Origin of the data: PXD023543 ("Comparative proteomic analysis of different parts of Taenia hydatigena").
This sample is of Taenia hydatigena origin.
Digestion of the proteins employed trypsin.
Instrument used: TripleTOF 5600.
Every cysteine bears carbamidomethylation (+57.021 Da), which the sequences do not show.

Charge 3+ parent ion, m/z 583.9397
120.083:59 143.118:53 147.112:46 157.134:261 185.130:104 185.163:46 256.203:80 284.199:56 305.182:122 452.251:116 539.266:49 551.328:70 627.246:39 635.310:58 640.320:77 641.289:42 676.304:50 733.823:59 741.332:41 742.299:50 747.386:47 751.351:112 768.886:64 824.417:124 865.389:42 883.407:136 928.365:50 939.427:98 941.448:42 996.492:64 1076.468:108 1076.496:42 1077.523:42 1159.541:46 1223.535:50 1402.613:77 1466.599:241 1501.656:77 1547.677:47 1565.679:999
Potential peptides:
1. AIVDQM(ox)HDWWFGTK - near certain, 99%
Calculated monoisotopic mass: 1748.7981 Da; Intensity explained: 67%; Backbone bonds with an ion: 10 of 13; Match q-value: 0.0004; Observed mass: 1748.797 Da; Order not shown by the fragments: A1-I2, G12-T13
Marked peaks: immonium F 120.083; y1 147.112; a2 157.134; b2 185.130; a3 256.203; b3 284.199; y3 305.182; y4 452.251; y10^2 676.304; y11^2 733.823; y6 824.417; y7 939.427; y8 1076.496; y9-64 1159.541; y9 1223.535; y11-64 1402.613; y11 1466.599; y12-18 1547.677; y12 1565.679